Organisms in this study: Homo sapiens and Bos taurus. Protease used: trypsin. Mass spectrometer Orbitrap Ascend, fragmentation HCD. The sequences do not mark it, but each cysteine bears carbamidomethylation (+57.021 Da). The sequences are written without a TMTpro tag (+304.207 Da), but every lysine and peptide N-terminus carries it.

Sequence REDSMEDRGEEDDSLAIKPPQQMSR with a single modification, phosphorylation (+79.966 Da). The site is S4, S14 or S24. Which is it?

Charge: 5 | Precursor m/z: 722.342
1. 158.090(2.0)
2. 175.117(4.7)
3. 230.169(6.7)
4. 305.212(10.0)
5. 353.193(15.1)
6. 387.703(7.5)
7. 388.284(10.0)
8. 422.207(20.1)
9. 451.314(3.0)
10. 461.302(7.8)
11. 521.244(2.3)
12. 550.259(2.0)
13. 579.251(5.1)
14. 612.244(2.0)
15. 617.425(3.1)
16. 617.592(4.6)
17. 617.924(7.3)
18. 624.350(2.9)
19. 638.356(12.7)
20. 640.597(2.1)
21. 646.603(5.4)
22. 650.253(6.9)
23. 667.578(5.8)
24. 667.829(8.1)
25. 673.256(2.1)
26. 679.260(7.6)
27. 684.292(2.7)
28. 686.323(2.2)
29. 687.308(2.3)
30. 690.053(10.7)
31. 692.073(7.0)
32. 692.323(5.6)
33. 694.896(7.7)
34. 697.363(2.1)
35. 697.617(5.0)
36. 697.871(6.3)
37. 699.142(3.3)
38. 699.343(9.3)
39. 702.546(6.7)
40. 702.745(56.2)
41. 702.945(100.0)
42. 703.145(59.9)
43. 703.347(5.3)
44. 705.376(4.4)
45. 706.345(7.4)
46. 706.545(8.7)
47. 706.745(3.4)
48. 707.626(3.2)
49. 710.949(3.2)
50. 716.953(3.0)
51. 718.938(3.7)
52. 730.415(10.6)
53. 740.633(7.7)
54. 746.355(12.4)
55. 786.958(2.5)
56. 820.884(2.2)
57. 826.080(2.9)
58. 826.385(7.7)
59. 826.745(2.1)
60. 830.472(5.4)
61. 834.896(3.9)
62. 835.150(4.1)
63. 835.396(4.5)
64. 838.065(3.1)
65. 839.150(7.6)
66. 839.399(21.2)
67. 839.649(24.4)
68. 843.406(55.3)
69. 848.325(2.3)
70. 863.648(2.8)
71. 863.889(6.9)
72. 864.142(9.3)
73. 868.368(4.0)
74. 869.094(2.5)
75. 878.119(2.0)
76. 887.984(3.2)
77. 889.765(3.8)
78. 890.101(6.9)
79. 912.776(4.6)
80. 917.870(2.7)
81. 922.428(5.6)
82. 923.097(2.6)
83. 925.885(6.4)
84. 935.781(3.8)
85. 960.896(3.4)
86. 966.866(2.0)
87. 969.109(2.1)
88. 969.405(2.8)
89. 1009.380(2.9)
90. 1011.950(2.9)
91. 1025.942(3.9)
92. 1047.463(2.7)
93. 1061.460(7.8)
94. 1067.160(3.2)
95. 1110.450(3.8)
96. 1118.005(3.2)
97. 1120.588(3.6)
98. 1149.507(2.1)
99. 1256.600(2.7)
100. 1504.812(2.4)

Localized to S4: REDS[Phospho]MEDRGEEDDSLAIKPPQQMSR. The ion evidence from b13(3+) at 650.253, y12(2+) at 830.472 and y21(3+) at 912.776 matches a modified S4 and not a modification on S14. The fragment evidence, y7(2+) at 422.207, y8(2+) at 638.356 and y7 at 843.406, agrees with S4 but not with S24.

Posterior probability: 0.99
Assignments: 158.090: y1-NH3 | 175.117: y1 | 305.212: intact tag | 353.193: b3(2+) | 387.703: b4-H3PO4(2+) | 422.207: y7(2+) | 521.244: y4 | 617.425: internal-AIK | 638.356: y8(2+) | 650.253: b13(3+) | 679.260: b14(3+) | 694.896: y9(2+) | 702.745: parent-H3PO4(5+) | 702.945: parent-H3PO4(5+)+i | 703.145: parent-H3PO4(5+)+2i | 703.347: parent-H3PO4(5+)+3i | 705.376: b3 | 716.953: b15(3+) | 718.938: parent-NH3(5+) | 730.415: y10(2+) | 740.633: b16(3+) | 746.355: y6 | 786.958: y11(2+) | 826.080: y19(3+) | 826.385: y7-NH3 | 830.472: y12(2+) | 843.406: y7 | 868.368: b12-H3PO4(2+) | 869.094: y20(3+) | 887.984: y13(2+) | 912.776: y21(3+) | 922.428: b18(3+) | 925.885: b13-H3PO4(2+) | 969.405: b14-H3PO4(2+) | 1009.380: b14-H2O(2+) | 1025.942: b15-H3PO4(2+) | 1061.460: b16-H3PO4(2+) | 1110.450: b16(2+) | 1118.005: b17-H3PO4(2+) | 1149.507: b7-H3PO4